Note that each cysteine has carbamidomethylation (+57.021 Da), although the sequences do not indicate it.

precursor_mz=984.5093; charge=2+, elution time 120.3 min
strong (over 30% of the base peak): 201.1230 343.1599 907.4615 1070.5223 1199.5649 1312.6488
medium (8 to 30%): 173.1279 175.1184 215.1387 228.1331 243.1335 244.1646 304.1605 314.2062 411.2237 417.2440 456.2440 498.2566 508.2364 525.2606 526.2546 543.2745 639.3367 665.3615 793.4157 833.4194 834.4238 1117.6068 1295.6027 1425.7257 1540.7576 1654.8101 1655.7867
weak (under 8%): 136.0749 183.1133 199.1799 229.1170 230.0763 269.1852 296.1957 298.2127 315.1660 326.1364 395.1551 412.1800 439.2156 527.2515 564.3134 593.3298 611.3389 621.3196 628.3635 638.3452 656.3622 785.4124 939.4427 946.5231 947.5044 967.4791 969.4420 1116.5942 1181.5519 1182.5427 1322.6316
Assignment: SLLNDILEYNQTFIER (confidence 0.99)
Formula: C88H138N22O29
Monoisotopic mass: 1967.0000 Da
Precursor mass error: +2.1 ppm
Protein: carbonic anhydrase (BATR1942_13135, A0ABN3ZE89)
Residues: 2-17
Precursor neutral mass: 1967.004 Da
Peak annotations:
136.0749  Y immonium
173.1279  a2
175.1184  y1
183.1133  b2-H2O
201.1230  b2
215.1387  int LE-CO
228.1331  int LN
229.1170  int DI
230.0763  int ND
243.1335  int LE
296.1957  b3-H2O
304.1605  y2
314.2062  b3
343.1599  int LND
411.2237  b4-NH3
417.2440  y3
456.2440  int LLND
525.2606  b5-H2O
526.2546  b5-NH3
527.2515  y8-NH3 2+
543.2745  b5
564.3134  y4
628.3635  a6
638.3452  b6-H2O
639.3367  b6-NH3
656.3622  b6
665.3615  y5
793.4157  y6
907.4615  y7
1070.5223  y8
1181.5519  y9-H2O
1182.5427  y9-NH3
1199.5649  y9
1312.6488  y10
1425.7257  y11
1540.7576  y12
1654.8101  y13

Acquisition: The sample analysed here came from Bacillus atrophaeus ATCC 9372. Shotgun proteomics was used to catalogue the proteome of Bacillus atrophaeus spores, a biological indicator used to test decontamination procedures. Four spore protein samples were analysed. Recorded for this sample: strain: ATCC 9372; material: spores; extract: SDS-PAGE single band, trypsin digest. Digestion enzyme: trypsin. Mass spectrometer used: Q Exactive HF.